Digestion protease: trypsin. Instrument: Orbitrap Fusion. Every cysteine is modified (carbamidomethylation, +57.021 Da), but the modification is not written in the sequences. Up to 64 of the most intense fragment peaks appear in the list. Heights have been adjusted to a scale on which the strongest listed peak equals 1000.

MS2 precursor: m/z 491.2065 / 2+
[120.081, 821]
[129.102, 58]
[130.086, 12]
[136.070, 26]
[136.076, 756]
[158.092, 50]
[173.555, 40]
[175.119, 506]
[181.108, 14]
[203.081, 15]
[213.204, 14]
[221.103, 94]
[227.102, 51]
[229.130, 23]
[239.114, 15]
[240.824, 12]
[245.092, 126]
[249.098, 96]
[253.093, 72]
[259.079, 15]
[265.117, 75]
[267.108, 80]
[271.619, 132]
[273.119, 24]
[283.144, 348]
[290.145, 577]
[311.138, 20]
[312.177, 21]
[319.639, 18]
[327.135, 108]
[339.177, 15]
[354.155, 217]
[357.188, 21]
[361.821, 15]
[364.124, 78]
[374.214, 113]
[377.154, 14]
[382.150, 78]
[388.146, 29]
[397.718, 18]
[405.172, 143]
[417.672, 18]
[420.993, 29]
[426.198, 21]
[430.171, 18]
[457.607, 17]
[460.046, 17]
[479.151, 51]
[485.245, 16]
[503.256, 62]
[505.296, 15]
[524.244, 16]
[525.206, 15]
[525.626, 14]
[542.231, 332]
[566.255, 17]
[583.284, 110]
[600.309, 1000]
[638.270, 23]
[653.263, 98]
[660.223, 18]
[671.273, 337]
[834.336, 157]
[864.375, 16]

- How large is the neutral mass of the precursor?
  980.398 Da, i.e. (m/z − 1.00728) × 2.

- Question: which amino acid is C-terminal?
  Residue: arginine (R).

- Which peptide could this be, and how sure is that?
  FYEHDDR
Assignment confidence: near certain, 99%
Next best: none found

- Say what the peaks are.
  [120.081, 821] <imm(F)>
[129.102, 58] <unassigned>
[130.086, 12] <unassigned>
[136.070, 26] <unassigned>
[136.076, 756] <imm(Y)>
[158.092, 50] <y1-NH3>
[173.555, 40] <unassigned>
[175.119, 506] <y1>
[181.108, 14] <unassigned>
[203.081, 15] <unassigned>
[213.204, 14] <unassigned>
[221.103, 94] <unassigned>
[227.102, 51] <unassigned>
[229.130, 23] <unassigned>
[239.114, 15] <EH-CO internal>
[240.824, 12] <unassigned>
[245.092, 126] <unassigned>
[249.098, 96] <EH-H2O internal>
[253.093, 72] <HD internal>
[259.079, 15] <unassigned>
[265.117, 75] <unassigned>
[267.108, 80] <EH internal>
[271.619, 132] <y4++>
[273.119, 24] <y2-NH3>
[283.144, 348] <a2>
[290.145, 577] <y2>
[311.138, 20] <b2>
[312.177, 21] <unassigned>
[319.639, 18] <unassigned>
[327.135, 108] <y5-H2O++>
[339.177, 15] <unassigned>
[354.155, 217] <unassigned>
[357.188, 21] <unassigned>
[361.821, 15] <unassigned>
[364.124, 78] <unassigned>
[374.214, 113] <unassigned>
[377.154, 14] <unassigned>
[382.150, 78] <unassigned>
[388.146, 29] <y3-NH3>
[397.718, 18] <unassigned>
[405.172, 143] <y3>
[417.672, 18] <y6++>
[420.993, 29] <unassigned>
[426.198, 21] <unassigned>
[430.171, 18] <YEH internal>
[457.607, 17] <unassigned>
[460.046, 17] <unassigned>
[479.151, 51] <unassigned>
[485.245, 16] <unassigned>
[503.256, 62] <unassigned>
[505.296, 15] <unassigned>
[524.244, 16] <unassigned>
[525.206, 15] <y4-NH3>
[525.626, 14] <unassigned>
[542.231, 332] <y4>
[566.255, 17] <unassigned>
[583.284, 110] <unassigned>
[600.309, 1000] <unassigned>
[638.270, 23] <unassigned>
[653.263, 98] <y5-H2O>
[660.223, 18] <unassigned>
[671.273, 337] <y5>
[834.336, 157] <y6>
[864.375, 16] <unassigned>

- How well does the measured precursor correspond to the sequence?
  The computed m/z is 491.2067; the error is therefore -0.4 ppm.